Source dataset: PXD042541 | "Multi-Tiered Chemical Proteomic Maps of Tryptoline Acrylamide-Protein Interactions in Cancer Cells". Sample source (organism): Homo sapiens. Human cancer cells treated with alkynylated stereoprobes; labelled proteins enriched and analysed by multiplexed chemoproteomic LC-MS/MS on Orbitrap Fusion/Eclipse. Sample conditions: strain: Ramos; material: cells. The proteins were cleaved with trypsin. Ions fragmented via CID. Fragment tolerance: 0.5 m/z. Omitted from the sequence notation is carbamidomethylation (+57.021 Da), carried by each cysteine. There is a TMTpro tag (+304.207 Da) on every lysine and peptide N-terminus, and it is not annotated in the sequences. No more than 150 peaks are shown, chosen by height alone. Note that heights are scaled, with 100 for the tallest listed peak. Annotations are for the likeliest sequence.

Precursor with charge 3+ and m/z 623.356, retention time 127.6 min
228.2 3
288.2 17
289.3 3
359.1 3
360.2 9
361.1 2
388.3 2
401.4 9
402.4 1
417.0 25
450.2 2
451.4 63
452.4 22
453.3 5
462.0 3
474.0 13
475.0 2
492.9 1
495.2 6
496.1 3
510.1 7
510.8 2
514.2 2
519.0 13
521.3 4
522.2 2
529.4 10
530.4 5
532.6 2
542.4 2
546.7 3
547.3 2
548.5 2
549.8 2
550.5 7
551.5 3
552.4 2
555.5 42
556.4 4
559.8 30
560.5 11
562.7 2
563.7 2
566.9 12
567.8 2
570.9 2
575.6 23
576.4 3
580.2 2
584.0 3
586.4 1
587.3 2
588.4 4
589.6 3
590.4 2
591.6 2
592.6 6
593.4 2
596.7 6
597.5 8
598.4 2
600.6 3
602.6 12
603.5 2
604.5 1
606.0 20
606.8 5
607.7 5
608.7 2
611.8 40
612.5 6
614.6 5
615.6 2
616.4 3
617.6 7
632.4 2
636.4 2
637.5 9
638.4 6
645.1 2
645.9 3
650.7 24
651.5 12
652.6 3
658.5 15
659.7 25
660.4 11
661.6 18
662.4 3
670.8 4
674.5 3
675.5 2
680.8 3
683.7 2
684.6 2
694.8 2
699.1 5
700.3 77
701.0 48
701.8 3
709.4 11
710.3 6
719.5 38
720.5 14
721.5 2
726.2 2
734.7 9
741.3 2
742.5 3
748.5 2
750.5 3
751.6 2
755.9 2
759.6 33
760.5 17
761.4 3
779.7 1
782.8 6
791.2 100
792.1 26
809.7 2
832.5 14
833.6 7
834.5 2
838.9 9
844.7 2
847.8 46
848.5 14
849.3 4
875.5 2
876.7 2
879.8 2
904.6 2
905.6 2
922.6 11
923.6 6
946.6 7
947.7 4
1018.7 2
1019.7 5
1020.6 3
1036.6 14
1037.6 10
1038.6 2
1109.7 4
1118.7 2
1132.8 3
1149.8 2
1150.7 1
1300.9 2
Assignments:
* 288.2 = y2+
* 401.4 = y3+
* 529.4 = y4+
* 658.5 = y5+
* 759.6 = y6+
* 922.6 = y7+
* 1036.6 = y8+
* 519.0 = y8++
* 1149.8 = y9+
* 575.6 = y9++
* 674.5 = y11++
* 521.3 = b2+
* 719.5 = b4+
* 360.2 = b4++
* 832.5 = b5+
* 417.0 = b5++
* 946.6 = b6+
* 474.0 = b6++
* 1109.7 = b7+
* 555.5 = b7++
* 606.0 = b8++
* 734.7 = b10++
* 791.2 = b11++
* 847.8 = b12++
* 661.6 = b9-H2O++
* 402.4 = y3+ 13C
* 522.2 = b2+ 13C
* 720.5 = b4+ 13C
* 760.5 = y6+ 13C
* 833.6 = b5+ 13C
* 923.6 = y7+ 13C
* 947.7 = b6+ 13C
* 1037.6 = y8+ 13C
* 1150.7 = y9+ 13C
Rank 1: ESVVINYTEQLLR
ID confidence: 99%
Backbone bonds with an ion: 10 of 12
From protein: Mitogen-activated protein kinase kinase kinase 1 (MAP3K1, Q13233)
Species: Homo sapiens
Observed mass: 1867.046 Da
Stretches of unproven order: E1-S2